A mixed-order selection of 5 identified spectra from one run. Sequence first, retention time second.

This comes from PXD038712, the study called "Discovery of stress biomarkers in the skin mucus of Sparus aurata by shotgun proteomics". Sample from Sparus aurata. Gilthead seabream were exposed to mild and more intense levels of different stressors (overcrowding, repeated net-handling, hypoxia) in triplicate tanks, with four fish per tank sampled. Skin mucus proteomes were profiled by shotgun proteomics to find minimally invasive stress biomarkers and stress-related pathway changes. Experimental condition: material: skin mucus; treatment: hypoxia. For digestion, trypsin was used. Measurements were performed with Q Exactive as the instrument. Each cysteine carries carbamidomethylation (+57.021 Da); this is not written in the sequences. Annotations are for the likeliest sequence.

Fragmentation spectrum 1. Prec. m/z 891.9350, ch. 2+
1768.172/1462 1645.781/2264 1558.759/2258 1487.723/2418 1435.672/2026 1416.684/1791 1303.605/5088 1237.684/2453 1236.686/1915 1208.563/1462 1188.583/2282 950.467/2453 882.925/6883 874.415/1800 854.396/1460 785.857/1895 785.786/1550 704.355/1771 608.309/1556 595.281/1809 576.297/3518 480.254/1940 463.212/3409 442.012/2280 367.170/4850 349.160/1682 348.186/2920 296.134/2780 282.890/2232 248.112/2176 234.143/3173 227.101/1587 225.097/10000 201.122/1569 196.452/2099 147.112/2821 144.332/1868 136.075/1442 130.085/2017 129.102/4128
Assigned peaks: y_1 +K (147.112); y_2 +S (234.143); y_3 +N (348.186); y_4 +D (463.212); y_5 +L (576.297); y_6 +Q (704.355); y_10 (1188.583); y_11 +D (1303.605); y_12 +I (1416.684); y_13 +A (1487.723); y_14 +A (1558.759); y_15 +S (1645.781); b_2 +HS (225.097); b_3 +A (296.134); b_4 +A (367.170); b_5 +I (480.254); b_6 +D (595.281); b_9 +NLQ (950.467); b_13 (1435.672); y_1-H2O (129.102); y_1-NH3 (130.085); b_4-H2O (349.160); p-H2O^2 (882.925)
Proposed sequence: HSAAIDNLQEQLDNSK (prob. 0.99)
Retention time: 61.9 min

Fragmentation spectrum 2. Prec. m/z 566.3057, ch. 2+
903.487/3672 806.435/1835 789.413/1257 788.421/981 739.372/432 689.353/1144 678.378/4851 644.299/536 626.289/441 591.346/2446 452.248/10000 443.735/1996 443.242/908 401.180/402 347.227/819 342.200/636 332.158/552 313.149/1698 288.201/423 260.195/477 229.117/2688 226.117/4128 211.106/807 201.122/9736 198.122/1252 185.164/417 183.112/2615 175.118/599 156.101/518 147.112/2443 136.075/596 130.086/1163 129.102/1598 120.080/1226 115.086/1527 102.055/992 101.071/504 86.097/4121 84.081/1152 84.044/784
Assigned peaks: y_1 +K (147.112); y_2 +I (260.195); y_3 +S (347.227); y_5 +PF (591.346); y_6 +S (678.378); y_7 +Q (806.435); y_8 +P (903.487); y_8^2 (452.248); b_2 +EV (229.117); y_1-H2O (129.102); y_1-NH3 (130.086); y_7-H2O (788.421); y_7-NH3 (789.413); y_8-H2O^2 (443.242); y_8-NH3^2 (443.735); b_2-H2O (211.106); a_1 (102.055); a_2 (201.122); internal PQ-CO (198.122); internal PQ (226.117); internal PQS (313.149); internal SPF (332.158); internal PQSPFS (644.299); immonium E-H2O (84.044); immonium K-NH3 (84.081); immonium L/I (86.097); immonium Q (101.071); immonium F (120.080)
Proposed sequence: EVPQSPFSIK (prob. 0.99)
Retention time: 75.8 min

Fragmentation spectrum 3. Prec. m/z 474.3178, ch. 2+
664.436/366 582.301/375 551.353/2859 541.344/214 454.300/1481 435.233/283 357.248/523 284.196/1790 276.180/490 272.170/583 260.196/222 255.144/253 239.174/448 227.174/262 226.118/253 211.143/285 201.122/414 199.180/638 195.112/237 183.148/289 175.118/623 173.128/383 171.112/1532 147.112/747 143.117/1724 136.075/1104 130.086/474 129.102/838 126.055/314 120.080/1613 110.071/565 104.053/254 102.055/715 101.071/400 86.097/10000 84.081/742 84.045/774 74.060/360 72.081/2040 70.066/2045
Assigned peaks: y_1 +K (147.112); y_2 +L (260.196); y_3 +P (357.248); y_4 +P (454.300); y_5 +P (551.353); y_5^2 (276.180); y_6 +L (664.436); b_2 +GL (171.112); b_3 +L (284.196); y_1-H2O (129.102); y_1-NH3 (130.086); a_2 (143.117); internal LP-CO (183.148); internal PP (195.112); internal LL-CO (199.180); internal LP (211.143); internal LL (227.174); immonium P (70.066); immonium K-NH3 (84.081); immonium L/I (86.097)
Proposed sequence: GLLLPPPLK (prob. 0.99)
Retention time: 100.5 min

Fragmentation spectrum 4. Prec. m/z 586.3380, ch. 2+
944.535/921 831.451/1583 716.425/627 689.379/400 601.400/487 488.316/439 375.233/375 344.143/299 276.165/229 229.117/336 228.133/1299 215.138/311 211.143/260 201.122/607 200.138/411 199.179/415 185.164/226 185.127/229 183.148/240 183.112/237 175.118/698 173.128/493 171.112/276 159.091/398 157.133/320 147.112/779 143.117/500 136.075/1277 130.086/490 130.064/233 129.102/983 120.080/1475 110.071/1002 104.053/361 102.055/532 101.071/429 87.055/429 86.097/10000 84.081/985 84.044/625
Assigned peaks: y_1 +R (175.118); y_2 +T (276.165); y_3 +V (375.233); y_4 +I (488.316); y_5 +L (601.400); y_6 +D (716.425); y_7 +D (831.451); y_8 +I (944.535); b_3 +GGI (228.133); a_2 (87.055); a_3 (200.138); internal GI-CO (143.117); internal GI (171.112); internal VT-CO (173.128); internal VT-H2O (183.112); internal VT (201.122); internal ID (229.117); internal IDD (344.143); immonium L/I (86.097)
Proposed sequence: GGIIDDLIVTR (prob. 0.99)
Retention time: 118.7 min

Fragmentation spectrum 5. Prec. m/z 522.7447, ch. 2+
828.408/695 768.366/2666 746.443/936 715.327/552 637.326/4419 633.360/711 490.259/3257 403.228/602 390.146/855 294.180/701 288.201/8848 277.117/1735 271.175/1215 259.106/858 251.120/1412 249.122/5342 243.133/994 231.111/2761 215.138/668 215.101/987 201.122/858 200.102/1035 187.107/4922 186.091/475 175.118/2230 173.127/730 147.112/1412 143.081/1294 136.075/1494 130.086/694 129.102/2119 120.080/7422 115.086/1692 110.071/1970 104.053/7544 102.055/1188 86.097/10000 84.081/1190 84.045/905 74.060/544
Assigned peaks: y_1 +R (175.118); y_2 +L (288.201); y_3 +D (403.228); y_4 +S (490.259); y_5 +F (637.326); y_6 +M (768.366); b_2 +EF (277.117); y_2-NH3 (271.175); b_2-H2O (259.106); b_3-H2O (390.146); a_1 (102.055); a_2 (249.122); immonium E-H2O (84.045); immonium L/I (86.097); immonium M (104.053); immonium F (120.080)
Proposed sequence: EFMFSDLR (prob. 0.99)
Retention time: 104.5 min